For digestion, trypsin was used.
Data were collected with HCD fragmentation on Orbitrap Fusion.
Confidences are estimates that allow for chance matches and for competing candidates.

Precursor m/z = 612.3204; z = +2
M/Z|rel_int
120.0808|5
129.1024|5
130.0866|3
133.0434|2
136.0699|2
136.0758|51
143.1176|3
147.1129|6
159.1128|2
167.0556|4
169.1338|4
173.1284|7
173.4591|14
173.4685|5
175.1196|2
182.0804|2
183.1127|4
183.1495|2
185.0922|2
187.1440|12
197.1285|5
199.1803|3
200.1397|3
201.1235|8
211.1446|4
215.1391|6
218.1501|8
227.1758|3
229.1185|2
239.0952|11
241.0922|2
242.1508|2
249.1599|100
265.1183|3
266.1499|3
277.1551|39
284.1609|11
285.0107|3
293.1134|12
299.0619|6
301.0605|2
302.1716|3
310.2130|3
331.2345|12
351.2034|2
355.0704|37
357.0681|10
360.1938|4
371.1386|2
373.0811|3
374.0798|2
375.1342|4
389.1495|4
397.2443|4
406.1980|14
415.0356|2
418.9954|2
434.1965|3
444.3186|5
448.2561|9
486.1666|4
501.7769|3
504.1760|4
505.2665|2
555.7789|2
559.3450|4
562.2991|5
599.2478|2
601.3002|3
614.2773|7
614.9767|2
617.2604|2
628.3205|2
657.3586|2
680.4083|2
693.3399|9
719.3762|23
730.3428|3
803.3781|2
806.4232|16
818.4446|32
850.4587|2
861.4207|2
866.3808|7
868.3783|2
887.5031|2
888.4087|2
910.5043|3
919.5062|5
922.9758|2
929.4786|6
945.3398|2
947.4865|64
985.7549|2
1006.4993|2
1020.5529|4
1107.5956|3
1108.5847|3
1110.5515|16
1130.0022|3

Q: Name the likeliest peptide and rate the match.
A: LYEVC(+57.02)DILAK - 0.99

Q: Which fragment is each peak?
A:
| m/z | ion |
|---|---|
| 129.1024 | y1-H2O |
| 130.0866 | y1-NH3 |
| 133.0434 | immonium C(cam) |
| 136.0758 | immonium Y |
| 147.1129 | y1 |
| 199.1803 | int. IL-CO |
| 200.1397 | y2-H2O |
| 201.1235 | y2-NH3 |
| 218.1501 | y2 |
| 227.1758 | int. IL |
| 229.1185 | int. EV |
| 249.1599 | a2 |
| 265.1183 | int. YE-CO |
| 277.1551 | b2 |
| 293.1134 | int. YE |
| 331.2345 | y3 |
| 360.1938 | y6^2+ |
| 371.1386 | int. EVC(+57.02)-H2O |
| 375.1342 | int. VC(+57.02)D |
| 389.1495 | int. EVC(+57.02) |
| 406.1980 | b3 |
| 444.3186 | y4 |
| 504.1760 | int. EVC(+57.02)D |
| 505.2665 | b4 |
| 555.7789 | y9^2+ |
| 559.3450 | y5 |
| 719.3762 | y6 |
| 818.4446 | y7 |
| 929.4786 | y8-H2O |
| 947.4865 | y8 |
| 1006.4993 | b8 |
| 1110.5515 | y9 |

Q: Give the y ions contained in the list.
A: y1, y2, y3, y4, y5, y6, y7, y8 and y9.

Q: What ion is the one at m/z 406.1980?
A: Peak at m/z 406.1980, assigned b3: the first 3 residues (LYE), charge 1+.

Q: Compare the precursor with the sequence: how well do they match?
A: A theoretical m/z of 612.3207 puts the error at -0.4 ppm.

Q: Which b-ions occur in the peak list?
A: b2, b3, b4 and b8.